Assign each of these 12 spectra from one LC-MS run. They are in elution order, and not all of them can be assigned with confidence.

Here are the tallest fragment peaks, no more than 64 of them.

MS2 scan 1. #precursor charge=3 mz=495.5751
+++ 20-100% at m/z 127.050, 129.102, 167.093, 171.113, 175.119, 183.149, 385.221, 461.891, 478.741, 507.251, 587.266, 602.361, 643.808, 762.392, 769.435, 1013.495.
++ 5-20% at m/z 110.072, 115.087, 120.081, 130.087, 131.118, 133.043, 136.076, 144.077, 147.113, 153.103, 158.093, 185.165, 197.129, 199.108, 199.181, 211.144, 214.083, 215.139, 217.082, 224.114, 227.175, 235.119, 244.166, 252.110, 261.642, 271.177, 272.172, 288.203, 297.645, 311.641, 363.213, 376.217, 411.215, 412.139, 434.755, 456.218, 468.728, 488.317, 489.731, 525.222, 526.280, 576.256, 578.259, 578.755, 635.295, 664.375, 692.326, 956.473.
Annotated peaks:
110.072,imm(H)
133.043,imm(C(cam))
158.093,y1-17
171.113,a2
175.119,y1
183.149,internal PL-28
199.108,b2
199.181,internal II-28
211.144,internal PL
224.114,internal GH(+57.02)-28
227.175,internal II
252.110,internal GH(+57.02)
271.177,y2-17
288.203,y2
412.139,internal C(+57.02)GH(+57.02)
461.891,y11(3+)
478.741,y7(2+)
488.317,y4
507.251,y8(2+)
525.222,internal LC(+57.02)GH(+57.02)
578.259,y9-18(2+)
578.755,y9-17(2+)
587.266,y9(2+)
602.361,y5
635.295,y10-17(2+)
643.808,y10(2+)
762.392,y6
956.473,y7
1013.495,y8
What it could be:
- TPLC(+57.02)GH(+57.02)C(+57.02)NSIIR, fairly confident
Monoisotopic mass: 1483.7024 Da
Matched intensity: 65%

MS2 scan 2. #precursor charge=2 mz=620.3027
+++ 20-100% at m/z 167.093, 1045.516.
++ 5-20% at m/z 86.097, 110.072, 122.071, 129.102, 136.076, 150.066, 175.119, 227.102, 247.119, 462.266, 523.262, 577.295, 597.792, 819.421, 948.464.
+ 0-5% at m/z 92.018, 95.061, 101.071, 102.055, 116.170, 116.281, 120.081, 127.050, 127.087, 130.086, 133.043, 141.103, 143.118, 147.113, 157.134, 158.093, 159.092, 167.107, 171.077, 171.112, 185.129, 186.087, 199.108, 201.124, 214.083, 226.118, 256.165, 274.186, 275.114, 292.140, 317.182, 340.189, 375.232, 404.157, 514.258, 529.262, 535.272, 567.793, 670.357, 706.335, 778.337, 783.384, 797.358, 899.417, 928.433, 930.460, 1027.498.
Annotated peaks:
86.097,imm(L/I)
102.055,imm(E)
110.072,imm(H)
158.093,y1-17
167.093,a1
175.119,y1
199.108,internal PE-28
201.124,internal SL
227.102,internal PE
292.140,b2
340.189,internal PEL
375.232,y3
462.266,y4
514.258,y9-18(2+)
523.262,y9(2+)
577.295,y5
706.335,y6
778.337,b6
819.421,y7
930.460,y8-18
948.464,y8
1027.498,y9-18
1045.516,y9
What it could be:
- (+57.02)-HPELEDSSLR, leaning
- H(+57.02)PELEDSSLR, doubtful

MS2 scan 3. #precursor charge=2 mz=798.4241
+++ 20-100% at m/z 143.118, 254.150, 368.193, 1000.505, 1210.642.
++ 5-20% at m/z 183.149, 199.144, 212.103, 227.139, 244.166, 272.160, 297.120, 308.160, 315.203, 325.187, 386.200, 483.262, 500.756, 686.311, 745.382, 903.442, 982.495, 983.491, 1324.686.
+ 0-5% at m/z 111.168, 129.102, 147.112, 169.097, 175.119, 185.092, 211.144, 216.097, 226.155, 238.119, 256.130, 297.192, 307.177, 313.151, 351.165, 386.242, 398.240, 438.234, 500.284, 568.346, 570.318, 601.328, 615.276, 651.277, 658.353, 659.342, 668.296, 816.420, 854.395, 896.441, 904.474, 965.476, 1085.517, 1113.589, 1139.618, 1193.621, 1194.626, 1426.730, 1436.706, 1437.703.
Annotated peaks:
129.102,y1-18
143.118,a1
147.112,y1
169.097,internal AP
183.149,internal PL-28
185.092,internal PS
211.144,internal PL
212.103,internal NP
216.097,internal TN
238.119,internal PSA-18
244.166,a2
254.150,b2-18
256.130,internal PSA
272.160,b2
297.192,y3-18
313.151,internal TNP
315.203,y3
325.187,internal NPL
368.193,b3-18
386.200,b3
386.242,y4
500.284,y5
500.756,y11(2+)
601.328,y6
658.353,y7
745.382,y8
816.420,y9
903.442,y10
982.495,y11-18
983.491,y11-18 13C
1000.505,y11
1113.589,y12
1193.621,y13-17
1210.642,y13
1324.686,y14
What it could be:
- (+57.02)-ITNPLPSASGTNAPAK, leaning
- (+57.02)-ITNPLPSASGTNAAPK, doubtful

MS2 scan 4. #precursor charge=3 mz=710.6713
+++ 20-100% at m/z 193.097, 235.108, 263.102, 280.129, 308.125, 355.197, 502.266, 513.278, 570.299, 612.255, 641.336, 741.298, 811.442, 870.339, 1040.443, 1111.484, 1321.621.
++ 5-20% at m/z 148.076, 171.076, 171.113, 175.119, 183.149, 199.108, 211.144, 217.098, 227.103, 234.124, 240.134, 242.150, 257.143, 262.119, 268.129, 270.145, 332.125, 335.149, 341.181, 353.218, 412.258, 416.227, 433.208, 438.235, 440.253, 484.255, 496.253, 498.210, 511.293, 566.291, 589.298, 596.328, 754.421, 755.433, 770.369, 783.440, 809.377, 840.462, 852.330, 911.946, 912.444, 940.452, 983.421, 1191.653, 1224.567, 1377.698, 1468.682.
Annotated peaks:
171.113,internal GL
175.119,y1
183.149,internal PL-28
193.097,a1
199.108,internal PE-28
211.144,internal PL
227.103,internal PE
242.150,internal LAG
280.129,a2
308.125,b2
335.149,y2
355.197,internal PEK
498.210,y3
502.266,internal PEKF
612.255,y4
741.298,y5
809.377,b6
852.330,y6-18
870.339,y6
911.946,y15(2+)
912.444,y15(2+) 13C
983.421,y7
1040.443,y8
1111.484,y9
1224.567,y10
1321.621,y11
1468.682,y12
What it could be:
- (+57.02)-YSPEKFPLAGLEENYC(+57.02)R, leaning

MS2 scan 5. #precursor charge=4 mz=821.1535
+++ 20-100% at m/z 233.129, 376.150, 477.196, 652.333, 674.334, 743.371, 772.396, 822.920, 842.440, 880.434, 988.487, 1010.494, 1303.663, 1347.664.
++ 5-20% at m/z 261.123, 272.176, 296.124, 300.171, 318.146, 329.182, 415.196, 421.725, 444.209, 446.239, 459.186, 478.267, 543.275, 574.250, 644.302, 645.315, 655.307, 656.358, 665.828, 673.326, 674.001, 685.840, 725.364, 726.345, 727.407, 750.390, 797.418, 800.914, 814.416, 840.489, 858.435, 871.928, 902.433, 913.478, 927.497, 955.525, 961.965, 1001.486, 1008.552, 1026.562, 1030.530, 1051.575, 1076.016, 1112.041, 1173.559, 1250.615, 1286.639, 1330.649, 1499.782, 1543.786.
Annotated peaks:
272.176,a2
300.171,b2
415.196,b3
644.302,b5
725.364,b6-18
726.345,b6-17
743.371,b6
842.440,b7
955.525,b8
1008.552,b9-18
1026.562,b9
What it could be:
- WLDTQVVLAMPYDTPVPGYKNDTVNTM(+57.02)R, doubtful
- WLDTQVVLAMPYDTPVPGYK(+57.02)NDTVNTMR, doubtful
- WLDTQVVLAM(+57.02)PYDTPVPGYKNDTVNTMR, doubtful

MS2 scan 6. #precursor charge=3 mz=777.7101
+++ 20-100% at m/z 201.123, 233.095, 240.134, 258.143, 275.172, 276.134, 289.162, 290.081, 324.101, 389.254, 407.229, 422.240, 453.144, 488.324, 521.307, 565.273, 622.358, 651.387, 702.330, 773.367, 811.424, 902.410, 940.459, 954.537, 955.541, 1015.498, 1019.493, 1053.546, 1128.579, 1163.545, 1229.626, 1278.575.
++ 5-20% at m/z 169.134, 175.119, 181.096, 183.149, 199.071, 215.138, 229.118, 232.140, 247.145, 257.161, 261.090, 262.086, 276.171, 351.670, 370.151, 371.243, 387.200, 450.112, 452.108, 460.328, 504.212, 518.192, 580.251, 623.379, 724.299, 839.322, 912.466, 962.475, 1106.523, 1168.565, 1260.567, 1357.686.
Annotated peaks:
201.123,internal TV
229.118,internal ID
247.145,internal VF
257.161,y2-18
258.143,y2-17
262.086,internal C(+57.02)E-28
275.172,y2
276.134,internal FQ
276.171,b2
290.081,internal C(+57.02)E
324.101,internal YC(+57.02)
371.243,b3-18
387.200,internal WTV
389.254,b3
422.240,y3
453.144,internal YC(+57.02)E
460.328,a4
488.324,b4
518.192,internal C(+57.02)EID
521.307,y4
622.358,y5
651.387,b5
811.424,b6
912.466,a7
940.459,b7
962.475,y8
1019.493,y9
1053.546,b8
1106.523,y10
1163.545,y11
1168.565,b9
1260.567,y12-18
1278.575,y12
What it could be:
- KFLVYC(+57.02)EIDGSGN(-17.03)GWTVFQK, leaning

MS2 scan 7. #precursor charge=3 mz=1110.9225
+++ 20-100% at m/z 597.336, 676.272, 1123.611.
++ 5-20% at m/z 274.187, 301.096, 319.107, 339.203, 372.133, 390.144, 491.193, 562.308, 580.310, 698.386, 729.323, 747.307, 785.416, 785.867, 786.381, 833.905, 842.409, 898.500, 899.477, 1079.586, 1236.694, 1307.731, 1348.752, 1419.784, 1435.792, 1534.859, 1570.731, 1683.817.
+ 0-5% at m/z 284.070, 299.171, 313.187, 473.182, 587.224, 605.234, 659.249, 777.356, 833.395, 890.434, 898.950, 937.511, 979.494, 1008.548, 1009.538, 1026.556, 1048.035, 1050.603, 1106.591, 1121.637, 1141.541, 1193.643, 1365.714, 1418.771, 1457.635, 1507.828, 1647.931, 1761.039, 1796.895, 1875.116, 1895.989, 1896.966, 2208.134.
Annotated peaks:
274.187,y2
299.171,y5(2+)
301.096,b2-18
313.187,internal QAL
319.107,b2
339.203,internal LPQ
372.133,b3-18
390.144,b3
473.182,b4-18
491.193,b4
562.308,y10(2+)
580.310,y5-17
587.224,b5-18
597.336,y5
605.234,b5
659.249,b6-17
676.272,b6
698.386,y6
729.323,b14(2+)
747.307,b7
777.356,b15-17(2+)
785.416,y7
785.867,b15(2+)
842.409,b16(2+)
890.434,b17-17(2+)
898.500,y8
898.950,b17(2+)
1008.548,y9-18
1009.538,y9-17
1026.556,y9
1048.035,b20(2+)
1106.591,y10-17
1123.611,y10
1236.694,y11
1307.731,y12
1418.771,y13-17
1419.784,y13-17 13C
1435.792,y13
1457.635,b14
1534.859,y14
1570.731,b15
1647.931,y15
1683.817,b16
1761.039,y16
1796.895,b17
2208.134,b21
What it could be:
- (+57.02)-C(+57.02)TATNAAGTTQSHVLLLVQALPQISTPPEVR, leaning

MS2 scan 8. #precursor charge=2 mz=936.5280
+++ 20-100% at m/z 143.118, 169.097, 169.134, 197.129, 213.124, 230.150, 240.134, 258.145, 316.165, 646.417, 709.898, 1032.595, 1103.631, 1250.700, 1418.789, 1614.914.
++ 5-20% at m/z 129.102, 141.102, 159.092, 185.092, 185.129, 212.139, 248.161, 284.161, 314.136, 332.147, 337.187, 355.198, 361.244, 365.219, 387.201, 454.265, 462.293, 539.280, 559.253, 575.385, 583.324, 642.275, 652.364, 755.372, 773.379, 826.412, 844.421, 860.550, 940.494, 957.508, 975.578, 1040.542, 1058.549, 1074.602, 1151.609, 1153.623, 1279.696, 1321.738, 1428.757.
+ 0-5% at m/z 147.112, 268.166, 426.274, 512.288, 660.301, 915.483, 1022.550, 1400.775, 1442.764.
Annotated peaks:
129.102,y1-18
141.102,internal PA-28
143.118,a1
147.112,y1
169.097,internal PA
169.134,internal PV-28
185.092,internal SP
185.129,internal IA
197.129,internal PV
230.150,a2
240.134,b2-18
248.161,y2
258.145,b2
268.166,internal VPA
284.161,internal SPV
316.165,internal PAF
337.187,b3-18
355.198,b3
361.244,y3
365.219,internal PVPA
387.201,internal PAFA
426.274,a4
454.265,b4
462.293,y4
512.288,internal PVPAF
559.253,internal PAFAGD
583.324,internal PVPAFA
646.417,y6
652.364,y13-18(2+)
709.898,y14(2+)
860.550,y8
975.578,y9
1032.595,y10
1103.631,y11
1250.700,y12
1321.738,y13
1400.775,y14-18
1418.789,y14
1614.914,y16
What it could be:
- (+57.02)-ISPVPAFAGDTIALTITK, leaning

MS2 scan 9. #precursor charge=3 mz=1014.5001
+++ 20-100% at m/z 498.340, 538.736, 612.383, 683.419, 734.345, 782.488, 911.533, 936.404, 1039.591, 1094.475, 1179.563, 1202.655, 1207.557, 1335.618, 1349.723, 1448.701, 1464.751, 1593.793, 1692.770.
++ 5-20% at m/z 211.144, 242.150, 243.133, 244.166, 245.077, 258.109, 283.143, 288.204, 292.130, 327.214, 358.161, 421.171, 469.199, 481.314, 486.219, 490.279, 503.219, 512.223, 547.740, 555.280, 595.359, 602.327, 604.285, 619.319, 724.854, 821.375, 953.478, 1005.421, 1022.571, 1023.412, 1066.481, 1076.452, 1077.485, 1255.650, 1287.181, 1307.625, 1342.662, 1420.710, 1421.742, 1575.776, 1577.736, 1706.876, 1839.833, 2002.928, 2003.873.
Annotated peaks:
211.144,internal PL
242.150,internal LQ
243.133,internal LE
245.077,internal ED
258.109,internal QE
288.204,y2
292.130,internal YQ
327.214,b2
358.161,internal LED
421.171,internal YQE
481.314,y4-17
486.219,internal QLED
490.279,b3
498.340,y4
503.219,b8-18(2+)
512.223,b8(2+)
538.736,b9-18(2+)
547.740,b9(2+)
595.359,y5-17
604.285,b10(2+)
612.383,y5
619.319,b4
683.419,y6
724.854,b12(2+)
734.345,b5
782.488,y7
821.375,b6
911.533,y8
936.404,b7
1005.421,b8-18
1022.571,y9-17
1039.591,y9
1066.481,a9
1094.475,b9
1179.563,a10
1202.655,y10
1207.557,b10
1307.625,a11
1335.618,b11
1349.723,y11
1420.710,a12
1448.701,b12
1464.751,y12
1575.776,y13-18
1577.736,b13
1593.793,y13
1692.770,b14
1706.876,y14
1839.833,b15
What it could be:
- (+57.02)-RIYEDSDSALQLEDFYQEVANPLLR, tentative

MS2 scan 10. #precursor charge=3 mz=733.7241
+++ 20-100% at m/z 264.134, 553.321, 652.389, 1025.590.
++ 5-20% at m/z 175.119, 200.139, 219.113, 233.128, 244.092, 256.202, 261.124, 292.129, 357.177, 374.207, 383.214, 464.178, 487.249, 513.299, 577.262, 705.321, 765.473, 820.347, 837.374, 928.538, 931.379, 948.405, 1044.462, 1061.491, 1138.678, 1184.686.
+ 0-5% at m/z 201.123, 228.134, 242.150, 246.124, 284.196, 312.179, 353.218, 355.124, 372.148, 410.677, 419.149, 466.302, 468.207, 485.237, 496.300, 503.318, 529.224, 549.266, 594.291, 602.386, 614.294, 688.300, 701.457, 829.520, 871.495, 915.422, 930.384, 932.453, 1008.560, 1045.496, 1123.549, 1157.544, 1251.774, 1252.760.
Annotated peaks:
175.119,y1
233.128,internal PY-28
242.150,internal LQ
244.092,internal QD
261.124,internal PY
264.134,a2
292.129,b2
312.179,y2
357.177,internal DLQ
372.148,internal QDQ
374.207,internal LPY
383.214,y3
464.178,b4
485.237,internal LQDQ
496.300,y4
513.299,y9(2+)
549.266,a5
553.321,y5
577.262,b5
652.389,y6
688.300,b6-17
705.321,b6
765.473,y7
820.347,b7
928.538,y8
931.379,b8-17
948.405,b8
1008.560,y9-17
1025.590,y9
1044.462,b9-17
1061.491,b9
1138.678,y10
1157.544,b10-17
What it could be:
- (+57.02)-SFGDLQDQLLPYIVGIAHR, leaning

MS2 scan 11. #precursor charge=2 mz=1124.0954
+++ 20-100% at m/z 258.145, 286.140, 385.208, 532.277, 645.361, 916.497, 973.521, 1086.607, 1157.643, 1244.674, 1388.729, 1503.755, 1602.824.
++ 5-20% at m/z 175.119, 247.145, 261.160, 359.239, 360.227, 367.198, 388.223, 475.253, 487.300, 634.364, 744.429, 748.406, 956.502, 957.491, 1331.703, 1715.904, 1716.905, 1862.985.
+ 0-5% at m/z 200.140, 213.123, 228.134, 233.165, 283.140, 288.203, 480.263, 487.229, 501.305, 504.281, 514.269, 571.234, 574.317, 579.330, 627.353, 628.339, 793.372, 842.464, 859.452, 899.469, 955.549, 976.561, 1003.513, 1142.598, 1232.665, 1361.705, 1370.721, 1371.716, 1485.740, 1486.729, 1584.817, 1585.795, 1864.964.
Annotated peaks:
175.119,y1
233.165,internal FL-28
247.145,internal VF
258.145,a2
261.160,internal FL
283.140,internal PAN
286.140,b2
288.203,y2
359.239,y3
360.227,internal IVF
367.198,b3-18
385.208,b3
475.253,internal FLVD
487.300,y4
504.281,a4
514.269,b4-18
532.277,b4
579.330,y11(2+)
627.353,b5-18
634.364,y5
645.361,b5
744.429,b6
748.406,y6
859.452,b7
899.469,y8-17
916.497,y8
956.502,y9-17
973.521,y9
1003.513,b9
1086.607,y10
1157.643,y11
1244.674,y12
1370.721,y14-18
1371.716,y14-18 13C
1388.729,y14
1485.740,y15-18
1486.729,y15-17
1503.755,y15
1584.817,y16-18
1585.795,y16-17
1602.824,y16
1715.904,y17
1716.905,y17 13C
1862.985,y18
What it could be:
- (+57.02)-DIVFLVDGSSALGPANFQAIR, leaning

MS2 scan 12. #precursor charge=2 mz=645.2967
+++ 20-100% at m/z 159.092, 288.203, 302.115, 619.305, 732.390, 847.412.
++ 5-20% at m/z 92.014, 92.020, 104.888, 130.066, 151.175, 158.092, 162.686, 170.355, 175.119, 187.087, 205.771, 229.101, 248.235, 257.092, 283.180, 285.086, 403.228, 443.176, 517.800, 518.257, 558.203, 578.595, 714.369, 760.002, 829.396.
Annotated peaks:
158.092,y1-17
159.092,imm(W)
175.119,y1
229.101,a2
257.092,b2
288.203,y2
302.115,internal WD
403.228,y3
443.176,b3
518.257,y4
558.203,b4
619.305,y5
714.369,y6-18
732.390,y6
829.396,y7-18
847.412,y7
What it could be:
- C(+39.99)IWDLTDDLR, leaning

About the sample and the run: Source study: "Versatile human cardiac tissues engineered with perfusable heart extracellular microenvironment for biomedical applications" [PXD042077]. Sample source (organism): Sus scrofa domesticus. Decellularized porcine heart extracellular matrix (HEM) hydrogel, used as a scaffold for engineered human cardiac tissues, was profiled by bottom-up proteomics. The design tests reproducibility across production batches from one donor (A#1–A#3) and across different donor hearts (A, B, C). Conditions of this sample: material: decellularized heart extracellular matrix hydrogel. Enzymatic digestion was performed using trypsin. How were the spectra acquired? On Q Exactive HF, using HCD.